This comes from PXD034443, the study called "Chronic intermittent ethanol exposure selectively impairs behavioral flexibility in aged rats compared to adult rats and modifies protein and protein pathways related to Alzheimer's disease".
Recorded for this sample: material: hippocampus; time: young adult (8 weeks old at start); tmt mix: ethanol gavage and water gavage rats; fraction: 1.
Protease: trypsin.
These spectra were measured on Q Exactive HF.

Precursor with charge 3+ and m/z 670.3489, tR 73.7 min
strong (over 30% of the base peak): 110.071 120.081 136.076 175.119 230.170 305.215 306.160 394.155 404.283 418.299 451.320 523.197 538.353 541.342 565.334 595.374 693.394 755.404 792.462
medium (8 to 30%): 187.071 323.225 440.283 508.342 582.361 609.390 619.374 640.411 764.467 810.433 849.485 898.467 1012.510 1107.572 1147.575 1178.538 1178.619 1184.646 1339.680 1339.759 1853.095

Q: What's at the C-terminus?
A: It is lysine (K).

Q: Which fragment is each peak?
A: {"y1": 451.320, "y2": 538.353, "y3": 595.374, "y4": 755.404, "b1": 418.299, "b2": 565.334, "b3": 693.394, "b4": 792.462, "b5": 849.485, "b7": 1107.572, "a4": 764.467, "imm(F)": 120.081, "cleaved tag": 305.215}

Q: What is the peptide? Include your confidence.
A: [TMTpro]-LM[Oxidation]QVGEEFC[Carbamidomethyl]GSK[TMTpro] (prob. 0.99)

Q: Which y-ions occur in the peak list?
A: y1, y2, y3 and y4.

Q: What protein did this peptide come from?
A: Syndetin (Vps50, F1LSG8), residues 422 to 433.

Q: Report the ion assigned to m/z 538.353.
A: Identity of m/z 538.353: y2 - the last 2 residues (SK), charge 1+.

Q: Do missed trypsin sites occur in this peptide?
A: None were missed.